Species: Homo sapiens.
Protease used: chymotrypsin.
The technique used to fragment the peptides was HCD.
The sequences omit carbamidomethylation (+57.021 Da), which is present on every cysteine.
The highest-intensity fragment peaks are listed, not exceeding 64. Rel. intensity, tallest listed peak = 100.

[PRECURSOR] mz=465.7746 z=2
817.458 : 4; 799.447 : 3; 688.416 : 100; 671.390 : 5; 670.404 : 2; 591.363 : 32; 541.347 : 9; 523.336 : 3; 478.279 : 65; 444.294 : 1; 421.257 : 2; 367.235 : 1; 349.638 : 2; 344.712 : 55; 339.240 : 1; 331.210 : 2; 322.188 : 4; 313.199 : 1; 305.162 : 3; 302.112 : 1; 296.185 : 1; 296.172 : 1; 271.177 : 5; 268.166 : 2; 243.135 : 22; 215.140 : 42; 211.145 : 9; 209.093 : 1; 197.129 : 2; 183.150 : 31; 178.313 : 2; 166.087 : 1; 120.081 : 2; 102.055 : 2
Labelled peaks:
166.09 y1
322.19 y2
421.26 y3
478.28 y4
591.36 y5
296.19 y5²⁺
688.42 y6
344.71 y6²⁺
817.46 y7
243.14 b2
305.16 y2-NH3
671.39 y6-NH3
799.45 y7-H2O
215.14 a2
183.15 internal PI-CO
211.15 internal PI
268.17 internal PIG
313.20 internal GVR
367.24 internal PIGV
523.34 internal PIGVR
102.06 imm(E)
120.08 imm(F)
First choice: IEPIGVRF - almost certain, 99%
Precursor error: +1.3 ppm
Matched intensity: 93%
Backbone bonds with an ion: 7 of 7
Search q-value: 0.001
Protein: Ceruloplasmin (CP, P00450)
Residues: 475-482